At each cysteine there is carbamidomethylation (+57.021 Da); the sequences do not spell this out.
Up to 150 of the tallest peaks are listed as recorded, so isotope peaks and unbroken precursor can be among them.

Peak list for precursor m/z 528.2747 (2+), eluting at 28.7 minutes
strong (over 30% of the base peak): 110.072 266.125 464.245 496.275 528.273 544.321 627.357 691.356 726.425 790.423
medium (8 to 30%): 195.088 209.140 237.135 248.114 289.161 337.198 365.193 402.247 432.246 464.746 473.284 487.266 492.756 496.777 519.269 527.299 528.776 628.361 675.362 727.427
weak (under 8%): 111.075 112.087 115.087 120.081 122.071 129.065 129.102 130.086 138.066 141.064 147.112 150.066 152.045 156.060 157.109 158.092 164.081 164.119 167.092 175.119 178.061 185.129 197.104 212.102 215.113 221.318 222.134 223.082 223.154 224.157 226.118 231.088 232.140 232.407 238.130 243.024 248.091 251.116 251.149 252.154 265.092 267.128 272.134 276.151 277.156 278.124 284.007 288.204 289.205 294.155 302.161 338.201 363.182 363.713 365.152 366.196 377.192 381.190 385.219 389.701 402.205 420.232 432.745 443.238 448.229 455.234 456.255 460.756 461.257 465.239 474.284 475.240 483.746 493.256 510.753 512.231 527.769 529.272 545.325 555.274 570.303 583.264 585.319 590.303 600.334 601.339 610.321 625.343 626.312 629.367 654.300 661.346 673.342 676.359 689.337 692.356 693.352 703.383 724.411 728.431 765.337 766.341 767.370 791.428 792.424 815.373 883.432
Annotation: 175.119 y1+; 232.140 y2+; 289.161 y3+; 402.247 y4+; 473.284 y5+; 544.321 y6+; 691.356 y7+; 790.423 y8+; 464.245 y9++; 492.756 y10++; 129.065 b2+; 266.125 b3+; 365.193 b4+; 512.231 b5+; 583.264 b6+; 654.300 b7+; 157.109 y1-H2O+; 158.092 y1-NH3+; 215.113 y2-NH3+; 272.134 y3-NH3+; 385.219 y4-NH3+; 456.255 y5-NH3+; 627.357 y7-CH4SO+; 726.425 y8-CH4SO+; 432.246 y9-CH4SO++; 460.756 y10-CH4SO++; 248.114 b3-H2O+; 448.229 b5-CH4SO+; 590.303 b7-CH4SO+; 238.130 a3+; 337.198 a4+; 555.274 a6+; 626.312 a7+; 496.275 p-CH4SO++; 519.269 p-H2O++; 528.273 p++; 167.092 int. GH-CO; 185.129 int. AL; 195.088 int. GH; 209.140 int. HV-CO; 237.135 int. HV; 294.155 int. GHV; 110.072 H immonium; 112.087 R-NH3 immonium; 111.075 H immonium 13C; 267.128 b3+ 13C; 338.201 a4+ 13C; 366.196 b4+ 13C; 432.745 y9-CH4SO++ 13C; 461.257 y10-CH4SO++ 13C; 464.746 y9++ 13C; 474.284 y5+ 13C; 493.256 y10++ 13C; 496.777 p-CH4SO++ 13C; 528.776 p++ 13C; 545.325 y6+ 13C; 628.361 y7-CH4SO+ 13C; 629.367 y7-CH4SO+ 13C2; 692.356 y7+ 13C; 727.427 y8-CH4SO+ 13C; 728.431 y8-CH4SO+ 13C2; 791.428 y8+ 13C
Peptide matches:
1) AGHVM[Oxidation]AALGGR	confident
PTMs: oxidation on M5; Calculated monoisotopic mass: 1054.5342 Da; Mass error: +0.6 ppm; Explained intensity: 85%; Bonds covered: 10 of 10; Taxon: Homo sapiens; Neutral mass: 1054.535 Da; Order not shown by the fragments: none

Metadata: Sample origin: Homo sapiens. Protein cleavage by trypsin. Fragmented using HCD.